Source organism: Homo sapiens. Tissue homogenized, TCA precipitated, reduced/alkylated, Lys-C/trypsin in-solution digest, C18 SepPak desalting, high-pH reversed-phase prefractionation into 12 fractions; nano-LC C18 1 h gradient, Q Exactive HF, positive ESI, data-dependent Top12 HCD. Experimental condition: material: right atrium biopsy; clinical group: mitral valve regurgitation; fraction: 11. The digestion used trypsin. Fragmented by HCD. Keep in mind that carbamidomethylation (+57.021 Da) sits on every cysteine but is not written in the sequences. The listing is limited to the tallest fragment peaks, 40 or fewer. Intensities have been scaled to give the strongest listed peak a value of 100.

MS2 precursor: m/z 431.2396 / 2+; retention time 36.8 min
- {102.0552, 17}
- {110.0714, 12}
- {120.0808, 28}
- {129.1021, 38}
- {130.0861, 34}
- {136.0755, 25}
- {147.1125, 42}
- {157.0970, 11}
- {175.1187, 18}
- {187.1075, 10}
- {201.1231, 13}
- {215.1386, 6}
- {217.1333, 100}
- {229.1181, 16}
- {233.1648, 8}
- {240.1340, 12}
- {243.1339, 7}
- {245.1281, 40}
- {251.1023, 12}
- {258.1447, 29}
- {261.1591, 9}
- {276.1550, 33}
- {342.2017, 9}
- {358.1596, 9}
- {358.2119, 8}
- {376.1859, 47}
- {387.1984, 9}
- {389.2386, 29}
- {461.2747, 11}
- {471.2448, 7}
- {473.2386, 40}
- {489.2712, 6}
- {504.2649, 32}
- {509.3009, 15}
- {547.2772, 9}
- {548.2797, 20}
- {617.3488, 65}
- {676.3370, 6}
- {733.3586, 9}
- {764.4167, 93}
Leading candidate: PFLDIQ[+0.9840]K
Confidence: very high
Mods: deamidation on Q6; Formula: C41H64N8O12; Explained intensity: 79%; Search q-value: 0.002; Protein: NADH dehydrogenase [ubiquinone] iron-sulfur protein 5 (NDUFS5, O43920); Measured neutral mass: 860.465 Da; Residues the ladder does not order: none
Identified fragments: {"immonium F": 120.0808, "y1-H2O+": 129.1021, "y1-NH3+": 130.0861, "y1+": 147.1125, "int(LD-CO)": 201.1231, "int(IQ[+0.9840]-CO)": 215.1386, "a2+": 217.1333, "int(LD)": 229.1181, "int(FL-CO)": 233.1648, "int(IQ[+0.9840])": 243.1339, "b2+": 245.1281, "y2-H2O+": 258.1447, "int(FL)": 261.1591, "y2+": 276.1550, "int(LDI)": 342.2017, "int(DIQ[+0.9840])": 358.1596, "b3+": 358.2119, "int(FLD)": 376.1859, "y3+": 389.2386, "int(LDIQ[+0.9840])": 471.2448, "b4+": 473.2386, "int(FLDI)": 489.2712, "y4+": 504.2649, "y5+": 617.3488, "y6+": 764.4167}